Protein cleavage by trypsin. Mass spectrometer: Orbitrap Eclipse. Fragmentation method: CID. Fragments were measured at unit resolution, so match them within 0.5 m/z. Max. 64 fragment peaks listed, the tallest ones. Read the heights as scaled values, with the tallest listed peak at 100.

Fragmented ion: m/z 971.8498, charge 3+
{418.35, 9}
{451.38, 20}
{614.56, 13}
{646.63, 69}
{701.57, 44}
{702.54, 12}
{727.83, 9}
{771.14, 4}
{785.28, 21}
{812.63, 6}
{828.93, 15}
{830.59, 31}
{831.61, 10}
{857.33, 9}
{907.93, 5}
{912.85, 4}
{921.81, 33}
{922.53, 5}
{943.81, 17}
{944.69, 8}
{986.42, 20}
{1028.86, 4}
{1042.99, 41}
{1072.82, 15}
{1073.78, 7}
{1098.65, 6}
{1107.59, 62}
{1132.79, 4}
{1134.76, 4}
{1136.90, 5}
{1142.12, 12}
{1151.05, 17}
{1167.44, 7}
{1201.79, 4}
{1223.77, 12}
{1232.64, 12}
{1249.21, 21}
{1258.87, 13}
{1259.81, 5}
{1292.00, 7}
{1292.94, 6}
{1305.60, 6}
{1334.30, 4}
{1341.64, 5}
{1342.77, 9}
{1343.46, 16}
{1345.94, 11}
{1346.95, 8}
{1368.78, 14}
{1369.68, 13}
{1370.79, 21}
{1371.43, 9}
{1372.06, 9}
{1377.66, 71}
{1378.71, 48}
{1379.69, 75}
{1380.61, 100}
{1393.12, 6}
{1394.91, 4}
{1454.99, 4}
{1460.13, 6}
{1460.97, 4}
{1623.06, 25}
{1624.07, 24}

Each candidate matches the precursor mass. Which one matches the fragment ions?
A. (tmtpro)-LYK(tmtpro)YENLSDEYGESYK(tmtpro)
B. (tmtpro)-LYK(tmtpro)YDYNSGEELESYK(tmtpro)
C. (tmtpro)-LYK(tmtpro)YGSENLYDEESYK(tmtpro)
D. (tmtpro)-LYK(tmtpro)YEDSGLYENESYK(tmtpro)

Option B: (tmtpro)-LYK(tmtpro)YDYNSGEELESYK(tmtpro).

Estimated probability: 0.99
Peak labels:
* 451.38 = y1
* 614.56 = y2
* 701.57 = y3
* 830.59 = y4
* 943.81 = y5
* 1072.82 = y6
* 1201.79 = y7
* 1258.87 = y8
* 1345.94 = y9
* 1460.13 = y10
* 1623.06 = y11
* 1167.44 = y14^2
* 418.35 = b1
* 1292.00 = b5
* 646.63 = b5^2
* 1454.99 = b6
* 785.28 = b7^2
* 828.93 = b8^2
* 857.33 = b9^2
* 921.81 = b10^2
* 986.42 = b11^2
* 1042.99 = b12^2
* 1151.05 = b14^2
* 912.85 = b10-H2O^2
* 702.54 = y3 13C
* 831.61 = y4 13C
* 944.69 = y5 13C
* 1073.78 = y6 13C
* 1259.81 = y8 13C
* 1292.94 = b5 13C
* 1346.95 = y9 13C
* 1460.97 = y10 13C
* 1624.07 = y11 13C